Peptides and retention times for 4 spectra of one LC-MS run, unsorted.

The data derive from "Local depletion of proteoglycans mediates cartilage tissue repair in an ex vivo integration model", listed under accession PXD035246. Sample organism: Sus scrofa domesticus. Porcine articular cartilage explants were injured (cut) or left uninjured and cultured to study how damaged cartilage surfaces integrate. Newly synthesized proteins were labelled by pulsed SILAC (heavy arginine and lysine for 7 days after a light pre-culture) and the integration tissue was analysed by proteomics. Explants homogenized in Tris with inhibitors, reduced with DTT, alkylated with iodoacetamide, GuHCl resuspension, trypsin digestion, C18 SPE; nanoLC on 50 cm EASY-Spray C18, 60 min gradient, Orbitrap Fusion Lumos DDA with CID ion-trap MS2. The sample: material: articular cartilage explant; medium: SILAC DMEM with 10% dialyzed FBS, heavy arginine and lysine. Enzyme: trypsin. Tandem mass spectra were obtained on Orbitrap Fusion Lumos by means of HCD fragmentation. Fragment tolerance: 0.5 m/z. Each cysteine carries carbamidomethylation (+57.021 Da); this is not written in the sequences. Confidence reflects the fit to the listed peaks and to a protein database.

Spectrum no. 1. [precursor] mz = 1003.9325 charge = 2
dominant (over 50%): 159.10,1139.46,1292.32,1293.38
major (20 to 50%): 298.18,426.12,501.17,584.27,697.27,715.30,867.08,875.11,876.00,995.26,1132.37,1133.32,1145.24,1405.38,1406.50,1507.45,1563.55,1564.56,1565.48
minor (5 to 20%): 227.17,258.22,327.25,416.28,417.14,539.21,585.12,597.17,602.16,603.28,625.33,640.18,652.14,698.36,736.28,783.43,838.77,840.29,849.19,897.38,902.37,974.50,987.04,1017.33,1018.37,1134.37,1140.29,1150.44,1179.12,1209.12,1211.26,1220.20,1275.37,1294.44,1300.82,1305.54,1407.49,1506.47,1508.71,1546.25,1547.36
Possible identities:
1. AGEWGTICDDDFTLQAAH - very strong, 99%
Fragment annotation: 227.17: y2; 298.18: y3; 539.21: y5; 640.18: y6; 902.37: y8; 1017.33: y9; 1132.37: y10; 1292.32: y11; 1405.38: y12; 1506.47: y13; 1563.55: y14; 501.17: b5; 602.16: b6; 715.30: b7; 1275.37: y11-NH3; 584.27: b6-H2O; 697.27: b7-H2O; 426.12: y4 or b4-H2O; 159.10: W immonium; 585.12: b6-H2O isotope; 698.36: b7-H2O isotope; 1018.37: y9 isotope
Recorded at 56.5 min

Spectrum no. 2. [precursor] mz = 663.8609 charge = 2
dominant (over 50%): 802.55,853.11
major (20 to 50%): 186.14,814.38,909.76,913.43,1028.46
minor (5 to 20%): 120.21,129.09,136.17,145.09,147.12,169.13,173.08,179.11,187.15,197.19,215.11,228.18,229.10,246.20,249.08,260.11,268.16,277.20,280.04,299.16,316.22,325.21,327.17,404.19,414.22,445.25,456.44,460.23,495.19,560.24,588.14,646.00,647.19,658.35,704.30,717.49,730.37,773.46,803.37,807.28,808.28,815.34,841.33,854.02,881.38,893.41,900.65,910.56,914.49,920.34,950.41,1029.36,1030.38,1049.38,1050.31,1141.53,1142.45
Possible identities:
1. GQIDVDGFAVLGK(+8.01) - very strong, 99%
Fragment annotation: 325.21: y3; 814.38: y8; 913.43: y9; 1028.46: y10; 1141.53: y11; 186.14: b2; 299.16: b3; 414.22: b4; 169.13: b2-NH3; 815.34: y8 isotope; 914.49: y9 isotope; 1029.36: y10 isotope; 1142.45: y11 isotope
Recorded at 52.3 min

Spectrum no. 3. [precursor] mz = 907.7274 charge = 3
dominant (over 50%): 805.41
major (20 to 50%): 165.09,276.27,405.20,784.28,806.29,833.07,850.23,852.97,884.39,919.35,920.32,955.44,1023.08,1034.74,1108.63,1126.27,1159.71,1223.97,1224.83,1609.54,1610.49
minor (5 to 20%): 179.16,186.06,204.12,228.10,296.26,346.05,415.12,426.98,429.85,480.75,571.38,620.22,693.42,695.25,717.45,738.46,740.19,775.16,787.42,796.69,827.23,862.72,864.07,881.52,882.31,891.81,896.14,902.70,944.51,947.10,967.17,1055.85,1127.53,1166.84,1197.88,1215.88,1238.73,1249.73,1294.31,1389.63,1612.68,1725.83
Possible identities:
1. FQETFCALDPCLLGTHQCQHVC - very strong, 99%
Fragment annotation: 179.16: y1; 415.12: y3; 1126.27: y9; 620.22: y10++; 1609.54: y13; 805.41: y13++; 862.72: y14++; 919.35: y15++; 1108.63: y18++; 1223.97: y20++; 276.27: b2; 405.20: b3; 884.39: b7; 827.23: b14++; 1610.49: y13 isotope
Recorded at 62.9 min

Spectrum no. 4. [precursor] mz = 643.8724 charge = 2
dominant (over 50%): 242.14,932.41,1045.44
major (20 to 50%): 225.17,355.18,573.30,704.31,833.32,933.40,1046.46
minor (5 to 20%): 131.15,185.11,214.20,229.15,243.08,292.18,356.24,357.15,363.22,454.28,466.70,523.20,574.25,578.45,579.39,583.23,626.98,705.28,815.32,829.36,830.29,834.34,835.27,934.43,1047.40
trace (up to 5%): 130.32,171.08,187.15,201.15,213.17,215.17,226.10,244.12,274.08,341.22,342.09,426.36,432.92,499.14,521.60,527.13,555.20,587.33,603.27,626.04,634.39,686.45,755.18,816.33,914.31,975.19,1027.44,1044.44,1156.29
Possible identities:
1. LQIVEMPLAHK(+8.01) - very strong, 99%
Fragment annotation: 292.18: y2; 363.22: y3; 573.30: y5; 704.31: y6; 833.32: y7; 932.41: y8; 466.70: y8++; 1045.44: y9; 523.20: y9++; 587.33: y10++; 242.14: b2; 355.18: b3; 454.28: b4; 583.23: b5; 274.08: y2-H2O; 815.32: y7-H2O; 1027.44: y9-H2O; 578.45: y10-H2O++; 225.17: b2-NH3; 214.20: a2; 356.24: b3 isotope; 574.25: y5 isotope; 705.28: y6 isotope; 834.34: y7 isotope; 933.40: y8 isotope; 1046.46: y9 isotope
Recorded at 41.8 min